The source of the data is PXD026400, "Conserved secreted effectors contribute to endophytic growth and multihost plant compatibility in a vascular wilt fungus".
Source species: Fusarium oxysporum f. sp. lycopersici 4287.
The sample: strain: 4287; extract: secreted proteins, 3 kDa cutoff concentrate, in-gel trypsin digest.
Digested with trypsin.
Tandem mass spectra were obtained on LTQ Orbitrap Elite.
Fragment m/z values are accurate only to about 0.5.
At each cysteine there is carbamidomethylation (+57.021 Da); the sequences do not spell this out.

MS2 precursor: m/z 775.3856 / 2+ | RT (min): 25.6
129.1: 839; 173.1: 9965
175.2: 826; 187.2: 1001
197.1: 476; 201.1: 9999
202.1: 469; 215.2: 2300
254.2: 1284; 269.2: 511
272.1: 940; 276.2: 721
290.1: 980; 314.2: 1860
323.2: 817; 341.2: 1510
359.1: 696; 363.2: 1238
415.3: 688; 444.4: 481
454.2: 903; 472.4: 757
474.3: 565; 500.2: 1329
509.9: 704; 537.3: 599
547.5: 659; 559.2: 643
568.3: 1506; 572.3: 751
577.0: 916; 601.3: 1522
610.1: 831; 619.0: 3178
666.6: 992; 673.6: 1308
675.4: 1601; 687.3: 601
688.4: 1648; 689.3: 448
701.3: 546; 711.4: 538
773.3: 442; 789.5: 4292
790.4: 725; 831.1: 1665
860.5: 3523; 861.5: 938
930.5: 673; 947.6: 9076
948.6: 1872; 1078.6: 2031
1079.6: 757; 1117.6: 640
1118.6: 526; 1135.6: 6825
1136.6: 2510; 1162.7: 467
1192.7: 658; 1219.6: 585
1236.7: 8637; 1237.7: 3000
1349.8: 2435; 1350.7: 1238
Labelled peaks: y1 +R 175.2; y2 +T 276.2; y3 +S 363.2; y4 +H 500.2; y5 +T 601.3; y6 +S 688.4; y7 +T 789.5; y8 +A 860.5; y9 +S 947.6; y9++ 474.3; y10 +M 1078.6; y11 +G 1135.6; y11++ 568.3; y12 +T 1236.7; y12++ 619.0; y13 +I 1349.8; y13++ 675.4; b2 +TV 201.1; b3 +I 314.2; b4 +T 415.3; b5 +G 472.4; y9-NH3 930.5; y11-H2O 1117.6; y12-NH3 1219.6; y12-H2O++ 610.1; y13-H2O++ 666.6; b5-H2O 454.2; a2 173.1; a5 444.4; y6 isotope 689.3; y7 isotope 790.4; y8 isotope 861.5; y9 isotope 948.6; y10 isotope 1079.6; y11 isotope 1136.6; y12 isotope 1237.7; y13 isotope 1350.7
Match: TVITGMSATSTHSTR
Estimated confidence: 99%
PTMs: none | Theoretical neutral mass: 1548.7566 Da | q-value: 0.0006 | Taxon: Fusarium oxysporum | Order not shown by the fragments: T1-V2